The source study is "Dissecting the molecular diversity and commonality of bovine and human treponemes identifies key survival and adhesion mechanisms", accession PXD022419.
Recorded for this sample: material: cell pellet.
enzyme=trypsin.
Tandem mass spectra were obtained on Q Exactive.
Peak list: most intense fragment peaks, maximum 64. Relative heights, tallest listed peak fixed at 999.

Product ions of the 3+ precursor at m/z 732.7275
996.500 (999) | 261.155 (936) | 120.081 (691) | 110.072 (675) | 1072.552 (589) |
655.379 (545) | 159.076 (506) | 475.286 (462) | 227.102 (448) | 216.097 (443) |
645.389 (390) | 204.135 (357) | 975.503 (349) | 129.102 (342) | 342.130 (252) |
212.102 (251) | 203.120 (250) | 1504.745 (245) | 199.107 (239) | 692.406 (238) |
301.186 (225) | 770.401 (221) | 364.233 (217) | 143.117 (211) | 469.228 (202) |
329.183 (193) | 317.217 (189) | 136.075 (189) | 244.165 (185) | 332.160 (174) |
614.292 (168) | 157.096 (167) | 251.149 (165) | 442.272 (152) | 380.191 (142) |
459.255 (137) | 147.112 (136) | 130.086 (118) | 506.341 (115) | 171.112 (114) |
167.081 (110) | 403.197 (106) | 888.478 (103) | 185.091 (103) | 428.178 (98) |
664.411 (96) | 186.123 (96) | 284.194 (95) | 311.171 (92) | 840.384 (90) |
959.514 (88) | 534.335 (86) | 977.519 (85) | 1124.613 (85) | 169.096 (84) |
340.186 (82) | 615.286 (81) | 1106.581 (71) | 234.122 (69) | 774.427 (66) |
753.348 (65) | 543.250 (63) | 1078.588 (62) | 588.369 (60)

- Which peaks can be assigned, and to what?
  y1 at 147.112 | y2 at 204.135 | y3 at 317.217 | y5 at 475.286 | y6 at 588.369 | y7 at 645.389 | y8 at 774.427 | y9 at 888.478 | y10 at 975.503 | y11 at 1072.552 | y15 at 1504.745 | b2 at 159.076 | b3 at 216.097 | b4 at 329.183 | b5 at 442.272 | b7 at 692.406 | b11 at 1124.613 | y1-H2O at 129.102 | y1-NH3 at 130.086 | y2-H2O at 186.123 | b4-H2O at 311.171 | b10-H2O at 959.514 | b11-H2O at 1106.581 | a4 at 301.186 | a7 at 664.411 | int GI-CO at 143.117 | int PS-CO at 157.096 | int PS-H2O at 167.081 | int GI at 171.112 | int PS at 185.091 | int PT at 199.107 | int LH at 251.149 | int GIL at 284.194 | int SFP at 332.160 | int LLH at 364.233 | int PSNE at 428.178 | imm(H) at 110.072 | imm(F) at 120.081

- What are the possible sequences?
  SAGILLHPTSFPSNEGIGTLGK
Confidence in the match: 0.99
Competing matches: none

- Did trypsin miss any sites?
  None.

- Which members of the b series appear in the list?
  b2, b3, b4, b5, b7 and b11.